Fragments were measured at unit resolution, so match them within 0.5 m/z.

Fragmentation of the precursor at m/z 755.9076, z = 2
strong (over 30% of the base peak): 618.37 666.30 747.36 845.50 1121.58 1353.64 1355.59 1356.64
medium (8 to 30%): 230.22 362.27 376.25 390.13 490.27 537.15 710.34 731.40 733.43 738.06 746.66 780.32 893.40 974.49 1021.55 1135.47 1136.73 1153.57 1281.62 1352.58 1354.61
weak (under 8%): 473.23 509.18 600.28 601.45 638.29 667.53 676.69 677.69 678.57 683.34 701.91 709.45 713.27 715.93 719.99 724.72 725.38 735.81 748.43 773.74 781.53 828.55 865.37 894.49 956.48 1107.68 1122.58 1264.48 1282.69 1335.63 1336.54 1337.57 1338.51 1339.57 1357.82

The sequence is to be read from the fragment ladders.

A precursor at m/z 755.9076 with charge 2+ means a neutral mass of 1509.801 Da.

With water plus a proton (19.018) as the starting point, the y ladder from the C-terminus reads:
y1 376.25: +357.23 = K(+229.16)
y2 490.27: +114.02 = N
y3 618.37: +128.10 = Q
y4 731.40: +113.03 = L/I
y5 845.50: +114.10 = N
y6 974.49: +128.99 = E
y7 1121.58: +147.09 = F
The last y ion falls 389.23 short of MH+, which corresponds to C(+57.02) with the terminal +229.16

b fragments, read from the N-terminus, starting with one proton (1.007):
b1 390.13: +389.12 = C(+57.02) with the terminal +229.16
b2 537.15: +147.02 = F
b3 666.30: +129.15 = E
b4 780.32: +114.02 = N
b5 893.40: +113.08 = L/I
b6 1021.55: +128.15 = Q
b7 1135.47: +113.92 = N
Beyond the last b ion, up to the whole peptide (MH+, less water): 357.33 = K(+229.16)

It matches (+229.16)-C(+57.02)FENLQNK(+229.16), which is 1509.802 Da by calculation. The ladders do not distinguish L from I.

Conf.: 99%
Assignments: 376.25 y1, 490.27 y2, 618.37 y3, 731.40 y4, 845.50 y5, 974.49 y6, 1121.58 y7, 390.13 b1, 537.15 b2, 666.30 b3, 780.32 b4, 893.40 b5, 1021.55 b6, 1135.47 b7, 473.23 y2-NH3, 600.28 y3-H2O, 956.48 y6-H2O, 362.27 a1, 509.18 a2, 638.29 a3, 865.37 a5, 747.36 precursor-H2O++, 894.49 b5 isotope, 1122.58 y7 isotope